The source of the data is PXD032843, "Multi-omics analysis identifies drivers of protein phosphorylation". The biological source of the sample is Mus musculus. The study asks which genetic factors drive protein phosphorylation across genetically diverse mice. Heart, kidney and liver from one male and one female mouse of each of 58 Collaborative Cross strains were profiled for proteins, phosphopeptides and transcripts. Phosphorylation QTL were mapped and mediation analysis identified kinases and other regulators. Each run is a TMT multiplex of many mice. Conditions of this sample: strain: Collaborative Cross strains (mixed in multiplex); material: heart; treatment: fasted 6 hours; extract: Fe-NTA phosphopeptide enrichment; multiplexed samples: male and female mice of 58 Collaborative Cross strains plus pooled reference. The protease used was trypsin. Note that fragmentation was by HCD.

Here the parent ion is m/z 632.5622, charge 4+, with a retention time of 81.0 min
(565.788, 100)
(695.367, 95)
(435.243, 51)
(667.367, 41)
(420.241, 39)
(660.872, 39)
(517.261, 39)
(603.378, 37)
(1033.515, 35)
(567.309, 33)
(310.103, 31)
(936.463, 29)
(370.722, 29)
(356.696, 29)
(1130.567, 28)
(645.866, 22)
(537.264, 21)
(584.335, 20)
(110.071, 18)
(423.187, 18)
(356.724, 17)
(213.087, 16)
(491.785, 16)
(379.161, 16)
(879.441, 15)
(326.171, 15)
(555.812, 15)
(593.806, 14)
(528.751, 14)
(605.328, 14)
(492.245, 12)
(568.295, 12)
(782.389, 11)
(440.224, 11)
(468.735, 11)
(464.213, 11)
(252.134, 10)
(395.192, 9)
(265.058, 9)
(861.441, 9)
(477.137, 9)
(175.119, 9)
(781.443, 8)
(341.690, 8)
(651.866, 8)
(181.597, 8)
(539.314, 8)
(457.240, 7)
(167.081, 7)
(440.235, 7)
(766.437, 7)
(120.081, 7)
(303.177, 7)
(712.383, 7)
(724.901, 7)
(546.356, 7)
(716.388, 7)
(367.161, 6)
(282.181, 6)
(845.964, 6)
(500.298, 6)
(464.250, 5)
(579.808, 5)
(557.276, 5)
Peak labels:
110.071 imm H
120.081 imm F
175.119 y1
213.087 internal-PD
252.134 internal-PPG
265.058 internal-PS(ph)
303.177 y2
326.171 internal-PDL
367.161 internal-PGPD
420.241 b1
440.224 y7²⁺
440.235 y3
464.213 internal-PPGPD
468.735 y8²⁺
477.137 internal-PS(ph)PD
517.261 y9²⁺
539.314 a2
557.276 y10-NH3²⁺
565.788 y10²⁺
567.309 b2
568.295 y4
667.367 y5
695.367 b3
782.389 y6
861.441 b5-H3PO4
879.441 y7
936.463 y8
1033.515 y9
1130.567 y10
Peptide candidates:
1) (tmtpro)-DFQPS(ph)PDLIPPGPDVQHQR (confidence 0.99)
Modifications: a TMTpro tag on the N-terminus and phosphorylation on S5
Calculated mass: 2526.2229 Da
Matched intensity: 55%
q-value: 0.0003
Source protein: Xin actin-binding repeat-containing protein 1 (Xirp1, O70373)
Species: Mus musculus
Precursor neutral mass: 2526.220 Da